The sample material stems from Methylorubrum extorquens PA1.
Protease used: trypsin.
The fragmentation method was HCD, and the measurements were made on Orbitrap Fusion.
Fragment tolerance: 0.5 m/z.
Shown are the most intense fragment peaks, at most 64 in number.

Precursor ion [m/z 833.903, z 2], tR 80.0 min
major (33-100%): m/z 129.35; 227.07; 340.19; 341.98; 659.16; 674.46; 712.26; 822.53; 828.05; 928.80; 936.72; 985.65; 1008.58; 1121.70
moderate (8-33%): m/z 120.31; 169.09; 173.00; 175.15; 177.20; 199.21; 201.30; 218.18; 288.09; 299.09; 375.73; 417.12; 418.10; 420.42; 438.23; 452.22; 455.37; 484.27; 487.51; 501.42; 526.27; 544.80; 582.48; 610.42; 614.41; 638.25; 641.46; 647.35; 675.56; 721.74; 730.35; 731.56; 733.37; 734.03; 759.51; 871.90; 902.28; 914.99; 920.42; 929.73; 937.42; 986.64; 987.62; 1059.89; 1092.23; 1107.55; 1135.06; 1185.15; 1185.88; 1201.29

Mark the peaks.
y2 218.18 | y4 452.22 | y6 638.25 | y8 822.53 | y9 937.42 | y10 1008.58 | y11 1121.70 | y13++ 674.46 | b4 417.12 | b6 659.16 | b7 730.35 | y7-H2O 733.37 | y9-NH3 920.42 | b6-H2O 641.46 | b7-H2O 712.26 | a2 177.20 | immonium F 120.31

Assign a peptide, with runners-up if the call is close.
GFDPEIADALGEAYAK (99%)

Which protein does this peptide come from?
Glutathione-disulfide reductase (gorA, A0AAX3WLU1), residues 214 to 229 (other genes whose proteins hold it: 2).

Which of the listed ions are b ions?
b4, b6 and b7.

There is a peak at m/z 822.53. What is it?
The peak at m/z 822.53 is the ion y8, which here means the last 8 residues (ALGEAYAK), charge 1+.

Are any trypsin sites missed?
It has none.